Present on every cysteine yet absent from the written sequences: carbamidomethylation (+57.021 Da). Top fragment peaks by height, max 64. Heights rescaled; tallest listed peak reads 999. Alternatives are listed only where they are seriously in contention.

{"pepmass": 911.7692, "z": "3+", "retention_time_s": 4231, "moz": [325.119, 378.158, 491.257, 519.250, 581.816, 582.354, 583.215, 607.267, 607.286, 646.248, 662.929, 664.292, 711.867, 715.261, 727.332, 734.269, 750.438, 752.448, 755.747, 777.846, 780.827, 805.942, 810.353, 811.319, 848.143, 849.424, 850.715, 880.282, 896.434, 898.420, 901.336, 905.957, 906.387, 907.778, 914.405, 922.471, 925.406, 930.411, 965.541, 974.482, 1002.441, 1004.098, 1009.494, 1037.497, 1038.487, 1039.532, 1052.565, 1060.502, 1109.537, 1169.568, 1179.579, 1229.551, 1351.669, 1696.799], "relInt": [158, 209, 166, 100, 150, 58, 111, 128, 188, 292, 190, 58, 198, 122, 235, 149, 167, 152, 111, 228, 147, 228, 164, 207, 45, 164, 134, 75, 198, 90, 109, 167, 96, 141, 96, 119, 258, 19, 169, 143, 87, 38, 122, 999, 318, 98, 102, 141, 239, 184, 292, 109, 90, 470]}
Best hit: TEFTQGM(ox)ILPTM(ox)NGESVDPAGPPALK
Probability correct: 0.90
Could also be: -
Mods: oxidation on M7 and oxidation on M12
Calculated monoisotopic mass: 2732.3037 Da
Precursor mass error: -6.6 ppm
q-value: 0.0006
Source protein: Activator of 90 kDa heat shock protein ATPase homolog 1 (AHSA1, Q3T0G3)
Position in protein: 157-182
Organism: Bos taurus
Peak identities: 1037.497 is b9, 1696.799 is y17, 378.158 is b3, 811.319 is b7, 896.434 is y18-H2O 2+, 1169.568 is y23-H2O 2+, 750.438 is y8, 491.257 is internal PAGPPA, 607.267 is b5, 1009.494 is a9, 906.387 is b8-H2O, 1351.669 is y14, 582.354 is y6, 664.292 is b6

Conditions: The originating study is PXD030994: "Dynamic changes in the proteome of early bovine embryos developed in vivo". Source species: Bos taurus. Sample details: strain: Holstein (donor dams); material: pooled embryos; setting: developed in vivo; time: blastocyst. Digested with trypsin. For these measurements the instrument was timsTOF Pro.